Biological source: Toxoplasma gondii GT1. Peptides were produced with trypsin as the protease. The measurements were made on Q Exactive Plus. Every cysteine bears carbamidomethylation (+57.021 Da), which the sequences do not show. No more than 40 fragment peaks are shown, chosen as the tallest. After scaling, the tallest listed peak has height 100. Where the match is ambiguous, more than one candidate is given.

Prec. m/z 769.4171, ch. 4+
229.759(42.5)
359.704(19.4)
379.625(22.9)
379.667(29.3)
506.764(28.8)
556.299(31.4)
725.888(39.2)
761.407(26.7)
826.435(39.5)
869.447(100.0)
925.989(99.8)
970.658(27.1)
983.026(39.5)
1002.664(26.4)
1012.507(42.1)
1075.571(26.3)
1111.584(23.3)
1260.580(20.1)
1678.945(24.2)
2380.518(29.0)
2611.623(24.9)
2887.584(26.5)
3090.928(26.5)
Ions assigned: 725.888: y13^2; 761.407: y14^2 +A; 869.447: y16^2 +SE; 925.989: y17^2 +L; 1012.507: b9; 506.764: b9^2; 1111.584: b10 +V; 556.299: b10^2; 359.704: b7-H2O^2
Top candidate: RLQGPSPFEVLLSEAGGQRPYFSNALLK
Assignment confidence: weak
Close rivals: nothing close
Measured neutral mass: 3073.639 Da